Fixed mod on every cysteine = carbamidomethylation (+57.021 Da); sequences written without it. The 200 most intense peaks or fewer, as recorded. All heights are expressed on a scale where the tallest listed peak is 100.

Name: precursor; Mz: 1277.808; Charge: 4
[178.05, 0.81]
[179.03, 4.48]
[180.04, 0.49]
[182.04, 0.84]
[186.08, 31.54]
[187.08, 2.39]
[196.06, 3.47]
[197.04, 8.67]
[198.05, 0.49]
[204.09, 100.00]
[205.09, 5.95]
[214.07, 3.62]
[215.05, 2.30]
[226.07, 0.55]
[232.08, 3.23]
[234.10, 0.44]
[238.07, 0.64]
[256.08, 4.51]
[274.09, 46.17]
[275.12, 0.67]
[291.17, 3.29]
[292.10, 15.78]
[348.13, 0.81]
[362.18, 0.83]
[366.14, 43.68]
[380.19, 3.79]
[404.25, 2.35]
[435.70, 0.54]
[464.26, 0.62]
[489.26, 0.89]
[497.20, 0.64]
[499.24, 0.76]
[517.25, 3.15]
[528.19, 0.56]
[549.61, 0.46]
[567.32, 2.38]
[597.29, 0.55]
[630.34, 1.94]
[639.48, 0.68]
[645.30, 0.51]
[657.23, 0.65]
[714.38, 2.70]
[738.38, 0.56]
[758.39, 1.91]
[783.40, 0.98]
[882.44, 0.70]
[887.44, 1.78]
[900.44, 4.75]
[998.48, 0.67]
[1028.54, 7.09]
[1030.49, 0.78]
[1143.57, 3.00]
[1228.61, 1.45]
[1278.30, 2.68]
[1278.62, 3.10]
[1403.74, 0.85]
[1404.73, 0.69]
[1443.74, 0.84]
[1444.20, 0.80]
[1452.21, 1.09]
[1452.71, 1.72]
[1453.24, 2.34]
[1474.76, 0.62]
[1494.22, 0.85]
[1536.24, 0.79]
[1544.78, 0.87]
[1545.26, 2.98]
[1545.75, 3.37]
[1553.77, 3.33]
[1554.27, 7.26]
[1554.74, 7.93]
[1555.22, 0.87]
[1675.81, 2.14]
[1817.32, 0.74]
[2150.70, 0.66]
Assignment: ELHHLQEQN[Glycan:HexNAc4Hex5NeuAc2]VSNAFLDKGEFYIGSK
Confidence: probable
Monoisotopic mass: 5107.1974 Da | Share of listed intensity explained: 80% | Bond coverage: 13 of 24 | Protein match: Ceruloplasmin (CP, P00450) | Protein positions: 754-778 | Neutral mass: 5107.203 Da
What each peak is: y3 = 291.17 | y4 = 404.25 | y5 = 567.32 | y6 = 714.38 | y8 = 900.44 | y9 = 1028.54 | y10 = 1143.57 | y15 = 1675.81 | b3 = 380.19 | b4 = 517.25 | b5 = 630.34 | b6 = 758.39 | b7 = 887.44 | b10 = 1228.61 | a4 = 489.26 | ox HexNAc-H2O = 186.08 | ox HexNAc = 204.09 | ox NeuAc-H2O = 274.09 | ox NeuAc = 292.10 | ox HexHexNAc = 366.14 | Y0++ = 1452.21 | Y1++ = 1553.77 | internal GEFY = 497.20 | ox HexNAc-H2O isotope = 187.08 | ox HexNAc isotope = 205.09 | Y0++ isotope = 1452.71 | Y1++ isotope = 1554.27

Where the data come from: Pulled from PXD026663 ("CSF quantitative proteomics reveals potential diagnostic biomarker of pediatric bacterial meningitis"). Sample origin: Homo sapiens. Sample conditions: material: cerebrospinal fluid. The digest was prepared with trypsin. Instrument used: Q Exactive. Where isotope peaks gave a fragment's charge, it was converted to its singly charged m/z.